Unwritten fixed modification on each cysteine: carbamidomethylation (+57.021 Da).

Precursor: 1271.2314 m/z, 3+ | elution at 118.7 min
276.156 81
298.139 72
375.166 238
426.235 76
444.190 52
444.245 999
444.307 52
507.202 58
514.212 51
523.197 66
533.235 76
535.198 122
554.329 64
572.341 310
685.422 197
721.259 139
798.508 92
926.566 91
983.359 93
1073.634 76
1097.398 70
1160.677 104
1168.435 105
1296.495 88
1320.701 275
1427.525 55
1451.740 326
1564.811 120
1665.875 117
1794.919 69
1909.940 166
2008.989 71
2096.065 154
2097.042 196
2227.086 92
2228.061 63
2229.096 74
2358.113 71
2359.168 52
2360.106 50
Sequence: SAPNYCGEFDNAGAMMSVDETLMCSFQILKPAEK
Assignment confidence: confident
Modified residues: only the fixed ones
Precursor neutral mass: 3810.672 Da
Specificity: one end was not made by the enzyme
Order not shown by the fragments: S1-Y5, C6-A14, P31-A32, E33-K34
Fragment assignments: y(4) 444.245; y(12) 1451.740; y(5) 572.341; y(11) 1320.701; PNY internal 375.166; y(6) 685.422; y(16) 1909.940; y(18) 2096.065; PNYCGE internal 721.259; PNYC internal 535.198; y(13) 1564.811; y(14) 1665.875; y(10) 1160.677; y(19) 2227.086; y(7) 798.508; y(8) 926.566; y(2) 276.156; y(4)-H2O 426.235; y(9) 1073.634; b(5) 533.235; PAE internal 298.139; y(20) 2358.113; y(17) 2008.989; y(15) 1794.919; CSFQ internal 523.197; y(5)-H2O 554.329

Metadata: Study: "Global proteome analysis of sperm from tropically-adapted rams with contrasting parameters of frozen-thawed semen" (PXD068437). The sample under study is from Ovis aries. Recorded for this sample: strain: hair sheep. The proteins had been digested by trypsin. Instrument for these spectra: Q Exactive Plus.